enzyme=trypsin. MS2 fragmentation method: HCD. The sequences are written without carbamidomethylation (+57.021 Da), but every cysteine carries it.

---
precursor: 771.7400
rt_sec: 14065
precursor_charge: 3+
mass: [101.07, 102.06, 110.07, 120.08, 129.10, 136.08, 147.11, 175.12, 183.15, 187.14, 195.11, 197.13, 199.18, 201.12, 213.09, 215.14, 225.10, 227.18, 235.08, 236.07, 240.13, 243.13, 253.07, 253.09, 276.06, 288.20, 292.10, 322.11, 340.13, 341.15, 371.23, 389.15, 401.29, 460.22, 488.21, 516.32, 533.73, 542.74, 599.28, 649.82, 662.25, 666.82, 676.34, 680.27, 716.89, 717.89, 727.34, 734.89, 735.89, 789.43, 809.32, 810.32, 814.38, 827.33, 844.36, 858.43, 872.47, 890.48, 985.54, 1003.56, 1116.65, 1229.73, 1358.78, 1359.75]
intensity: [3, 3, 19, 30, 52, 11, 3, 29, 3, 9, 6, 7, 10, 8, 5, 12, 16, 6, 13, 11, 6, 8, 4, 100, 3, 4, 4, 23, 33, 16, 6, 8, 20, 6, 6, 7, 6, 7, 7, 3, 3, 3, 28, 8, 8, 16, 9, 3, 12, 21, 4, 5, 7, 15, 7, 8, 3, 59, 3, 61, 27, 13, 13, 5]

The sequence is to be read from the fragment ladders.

The precursor's neutral mass is 2312.198 Da, given m/z 771.7400 and charge 3+.

y series from the C-terminal end, starting value H2O + H+ (19.018):
y1 175.12: +156.10 = R
y2 288.20: +113.08 = L/I
y3 401.29: +113.09 = L/I
y4 516.32: +115.03 = D
y5 676.34: +160.02 = C(+57.02)
y6 789.43: +113.09 = L/I
y7 890.48: +101.05 = T
y8 1003.56: +113.08 = L/I
y9 1116.65: +113.09 = L/I
y10 1229.73: +113.08 = L/I
y11 1358.78: +129.05 = E
MH+ - last y ion: 954.43 = residues left unassigned

The b series goes from the N-terminus, and its starting value is a proton (1.007):
b2 253.09: +252.08 = a gap that could be D + H
b3 340.13: +87.04 = S
b ion 680.27: +340.14 = residues left unassigned
b ion 827.33: +147.06 = F

Joining the ladders at b 827.33 and y 1358.78: 128.10 = K

Putting the steps together: [gap 252.08]S[gap 340.14]FKELLLTLCDLLR. This is not a full sequence. L stands for leucine or isoleucine, which have the same mass.

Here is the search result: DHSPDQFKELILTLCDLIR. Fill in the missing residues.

252.08: DH, 252.086 by calculation
340.14: PDQ, 340.138 by calculation
The whole peptide comes to 2312.183 Da, against 2312.198 measured.

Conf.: very likely
Assignments: y1 +R at 175.12, y2 +I at 288.20, y3 +L at 401.29, y4 +D at 516.32, y5 +C at 676.34, y6 +L at 789.43, y7 +T at 890.48, y8 +L at 1003.56, y9 +I at 1116.65, y10 +L at 1229.73, y11 +E at 1358.78, b2 +DH at 253.09, b3 +S at 340.13, b6 +PDQ at 680.27, b7 +F at 827.33, b9(2+) +KE at 542.74, b10(2+) +L at 599.28, y7-H2O at 872.47, y8-H2O at 985.54, b2-H2O at 235.08, b3-H2O at 322.11, b6-H2O at 662.25, b7-H2O at 809.32, b9-H2O(2+) at 533.73, a2 at 225.10, internal LT-CO at 187.14, internal LT-H2O at 197.13, internal LI-CO at 199.18, internal PD at 213.09, internal LT at 215.14, internal LI at 227.18, internal EL at 243.13, internal CD at 276.06, internal PDQ at 341.15, internal KEL at 371.23, internal LCD at 389.15, internal PDQF at 488.21, Imm-Q at 101.07, Imm-E at 102.06, Imm-H at 110.07, Imm-F at 120.08